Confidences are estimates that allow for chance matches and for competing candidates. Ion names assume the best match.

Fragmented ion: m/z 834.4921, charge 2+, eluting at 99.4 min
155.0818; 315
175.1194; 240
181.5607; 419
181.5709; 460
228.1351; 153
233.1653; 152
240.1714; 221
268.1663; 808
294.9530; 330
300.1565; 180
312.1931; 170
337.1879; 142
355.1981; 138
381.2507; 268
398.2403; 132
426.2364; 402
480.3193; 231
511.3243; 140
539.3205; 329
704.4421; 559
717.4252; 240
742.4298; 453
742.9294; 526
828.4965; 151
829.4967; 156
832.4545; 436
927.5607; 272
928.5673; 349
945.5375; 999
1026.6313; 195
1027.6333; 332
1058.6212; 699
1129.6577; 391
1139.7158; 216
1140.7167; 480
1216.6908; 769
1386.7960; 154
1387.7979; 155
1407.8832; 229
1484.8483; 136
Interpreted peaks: 175.1194 y1 +R, 717.4252 y6, 832.4545 y7 +D, 945.5375 y8 +I, 1058.6212 y9 +I, 1129.6577 y10 +A, 1216.6908 y11 +S, 1386.7960 y13 +GL, 742.4298 y14^2 +P, 539.3205 b6, 511.3243 a6, 268.1663 int(PGL), 300.1565 int(IDA), 355.1981 int(PGLS), 426.2364 int(PGLSA), 742.9294 y14^2 iso1, 1387.7979 y13 iso1
Peptide candidates:
  LAPGLSAIIDALK[+42.0106]TSR - confident
Molecular formula: C74H130N20O23
Calculated mass: 1666.9618 Da
Precursor error: +4.7 ppm
Precursor neutral mass: 1666.970 Da

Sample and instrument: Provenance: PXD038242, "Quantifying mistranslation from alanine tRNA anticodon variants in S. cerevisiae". In terms of species, the sample is from Saccharomyces cerevisiae. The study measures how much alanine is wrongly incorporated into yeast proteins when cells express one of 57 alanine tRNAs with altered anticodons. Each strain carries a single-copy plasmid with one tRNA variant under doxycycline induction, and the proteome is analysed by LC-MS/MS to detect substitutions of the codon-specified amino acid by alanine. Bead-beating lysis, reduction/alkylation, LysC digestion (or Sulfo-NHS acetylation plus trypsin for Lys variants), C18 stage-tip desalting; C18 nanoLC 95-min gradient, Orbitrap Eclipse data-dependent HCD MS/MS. Recorded for this sample: material: cells; medium: medium lacking leucine and uracil. enzyme=trypsin. Fragmentation by HCD; spectra measured on Orbitrap Eclipse.